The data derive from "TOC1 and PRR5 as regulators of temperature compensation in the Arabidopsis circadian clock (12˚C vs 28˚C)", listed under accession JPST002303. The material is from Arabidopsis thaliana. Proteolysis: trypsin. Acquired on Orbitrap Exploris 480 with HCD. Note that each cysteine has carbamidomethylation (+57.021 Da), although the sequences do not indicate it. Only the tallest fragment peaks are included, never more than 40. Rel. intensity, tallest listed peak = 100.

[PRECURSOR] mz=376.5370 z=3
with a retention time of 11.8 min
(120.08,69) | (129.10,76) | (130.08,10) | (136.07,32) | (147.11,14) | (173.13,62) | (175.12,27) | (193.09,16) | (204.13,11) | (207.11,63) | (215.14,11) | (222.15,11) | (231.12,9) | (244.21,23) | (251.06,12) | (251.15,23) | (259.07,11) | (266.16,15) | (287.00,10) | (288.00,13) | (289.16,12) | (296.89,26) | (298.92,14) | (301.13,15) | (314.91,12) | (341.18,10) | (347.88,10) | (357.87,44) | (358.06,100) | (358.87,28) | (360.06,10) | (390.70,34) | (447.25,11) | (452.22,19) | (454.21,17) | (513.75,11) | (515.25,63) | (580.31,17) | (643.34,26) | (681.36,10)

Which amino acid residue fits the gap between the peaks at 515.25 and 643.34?
The peaks are 128.09 apart, matching lysine (K) with residue mass 128.09.

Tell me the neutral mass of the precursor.
A neutral mass of 1126.589 Da follows from (m/z − 1.00728) × 3.

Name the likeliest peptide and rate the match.
SFLHKPENR
Confidence: 99%
Alternatives: none

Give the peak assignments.
120.08 = Imm-F, 515.25 = y4, 207.11 = a2, 390.70 = y6^2+, 175.12 = y1, 643.34 = y5, 289.16 = y2, 447.25 = y7^2+

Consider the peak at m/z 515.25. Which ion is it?
The ion observed at m/z 515.25 is y4. It represents the last 4 residues (PENR), charge 1+.

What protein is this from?
AT5g58950/k19m22_150 (Q8W0Z2), residues 297 to 305 (shared; other genes: 1).

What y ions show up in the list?
y1, y2, y4, y5, y6 and y7.